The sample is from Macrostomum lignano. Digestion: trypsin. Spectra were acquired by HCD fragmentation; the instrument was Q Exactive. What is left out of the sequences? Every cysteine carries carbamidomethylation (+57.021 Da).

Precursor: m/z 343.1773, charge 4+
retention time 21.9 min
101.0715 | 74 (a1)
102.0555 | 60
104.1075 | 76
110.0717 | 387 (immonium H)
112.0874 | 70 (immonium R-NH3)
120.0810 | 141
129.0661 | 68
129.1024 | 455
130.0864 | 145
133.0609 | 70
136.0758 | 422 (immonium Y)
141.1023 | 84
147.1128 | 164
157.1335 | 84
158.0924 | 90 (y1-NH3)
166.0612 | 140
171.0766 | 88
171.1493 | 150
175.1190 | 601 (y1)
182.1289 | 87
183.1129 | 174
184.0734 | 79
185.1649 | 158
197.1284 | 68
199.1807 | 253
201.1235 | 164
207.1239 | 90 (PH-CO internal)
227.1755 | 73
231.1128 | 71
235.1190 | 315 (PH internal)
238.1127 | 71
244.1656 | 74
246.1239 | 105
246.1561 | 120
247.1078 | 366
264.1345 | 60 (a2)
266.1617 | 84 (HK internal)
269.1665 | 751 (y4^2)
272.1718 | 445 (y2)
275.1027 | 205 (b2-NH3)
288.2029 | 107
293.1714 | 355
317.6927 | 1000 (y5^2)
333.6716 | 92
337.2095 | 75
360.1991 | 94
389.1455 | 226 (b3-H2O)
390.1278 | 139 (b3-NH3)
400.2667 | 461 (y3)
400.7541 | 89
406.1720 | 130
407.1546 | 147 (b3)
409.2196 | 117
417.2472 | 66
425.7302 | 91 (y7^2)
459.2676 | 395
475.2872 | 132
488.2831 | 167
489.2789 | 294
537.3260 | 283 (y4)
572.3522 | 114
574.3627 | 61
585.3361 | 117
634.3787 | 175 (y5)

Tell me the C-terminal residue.
Residue: arginine (R).

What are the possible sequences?
QYDITDPHKPR
ID confidence: 99%

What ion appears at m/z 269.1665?
m/z 269.1665 is due to y4^2, that is, the last 4 residues (HKPR), charge 2+.